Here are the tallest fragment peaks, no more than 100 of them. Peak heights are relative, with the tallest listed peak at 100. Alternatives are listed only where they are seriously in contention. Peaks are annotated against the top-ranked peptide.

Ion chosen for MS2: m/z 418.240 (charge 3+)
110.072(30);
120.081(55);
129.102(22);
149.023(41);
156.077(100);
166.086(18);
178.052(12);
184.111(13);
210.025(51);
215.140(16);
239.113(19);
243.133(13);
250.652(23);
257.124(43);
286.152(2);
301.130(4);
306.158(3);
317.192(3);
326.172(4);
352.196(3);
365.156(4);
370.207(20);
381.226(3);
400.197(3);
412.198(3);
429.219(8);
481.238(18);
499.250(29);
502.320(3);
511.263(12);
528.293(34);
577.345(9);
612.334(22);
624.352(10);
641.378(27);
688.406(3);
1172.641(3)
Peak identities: 156.077 y1 | 257.124 y2 | 370.207 y3 | 499.250 y4 | 612.334 y5 | 528.293 b4 | 641.378 b5 | 239.113 y2-H2O | 352.196 y3-H2O | 481.238 y4-H2O | 412.198 b3-NH3 | 511.263 b4-NH3 | 624.352 b5-NH3 | 215.140 internal-LT | 243.133 internal-LE | 286.152 internal-WV | 301.130 internal-NW | 400.197 internal-NWV | 110.072 Imm-H
Peptide call: KNWVLLELTH (confident, 99%)
Modified residues: none | Intensity explained: 60% | From protein: Phosphoethanolamine N-methyltransferase 1 (pmt-1, Q23552) | Protein positions: 466-475 | Neutral mass: 1251.698 Da

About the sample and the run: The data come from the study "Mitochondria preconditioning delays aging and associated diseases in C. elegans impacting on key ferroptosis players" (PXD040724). Biological source: Caenorhabditis elegans. Sample conditions: material: whole worms; extract: tryptic digest of worm lysate. Peptides were generated by digestion with trypsin. These spectra were measured on Q Exactive.